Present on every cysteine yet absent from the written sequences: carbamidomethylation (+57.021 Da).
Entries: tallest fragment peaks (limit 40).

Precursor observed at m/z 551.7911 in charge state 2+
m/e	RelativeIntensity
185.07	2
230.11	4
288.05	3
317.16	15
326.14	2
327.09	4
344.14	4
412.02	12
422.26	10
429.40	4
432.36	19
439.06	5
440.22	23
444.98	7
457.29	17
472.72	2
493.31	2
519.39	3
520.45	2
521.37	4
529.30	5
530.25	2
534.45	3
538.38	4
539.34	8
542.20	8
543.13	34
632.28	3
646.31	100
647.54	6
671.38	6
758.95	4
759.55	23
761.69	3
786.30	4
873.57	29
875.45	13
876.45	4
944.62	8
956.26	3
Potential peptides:
1) TGANLVDDGLK 0.99
Elemental formula: C46H79N13O18 | Monoisotopic mass: 1101.5666 Da | Mass error: +0.9 ppm | Backbone bonds with an ion: 6 of 10 | Measured neutral mass: 1101.568 Da | Order not shown by the fragments: T1-G2, V6-D7, G9-K11
Assignments:
b3	230.11
y3	317.16
b4-H2O	326.14
b4-NH3	327.09
b4	344.14
y4	432.36
b5-NH3	440.22
b5	457.29
y5-H2O	529.30
b6-H2O	538.38
b6-NH3	539.34
prec-H2O++	543.13
y6	646.31
b7	671.38
y7	759.55
b8	786.30
y8	873.57
y9	944.62

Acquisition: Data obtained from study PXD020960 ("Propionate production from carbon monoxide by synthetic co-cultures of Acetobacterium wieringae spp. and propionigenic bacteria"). Organisms in this study: Acetobacterium wieringae and Anaerotignum neopropionicum DSM 3847. Recorded for this sample: strain: Acetobacterium wieringae strain JM + Anaerotignum neopropionicum DSM 3847; material: cell pellet; treatment: carbon monoxide with 20 mM acetate; medium: basal medium with 1 mM formate, 0.1 g/L yeast extract, 20 mM acetate, CO/N2/CO2 (50:30:20) headspace; time: day 15; extract: SDS lysate, in-gel trypsin digest; fraction: gel slice 1. Protein cleavage by trypsin. Setup: LTQ Orbitrap, CID. MS2 resolution: low (0.5 m/z tolerance).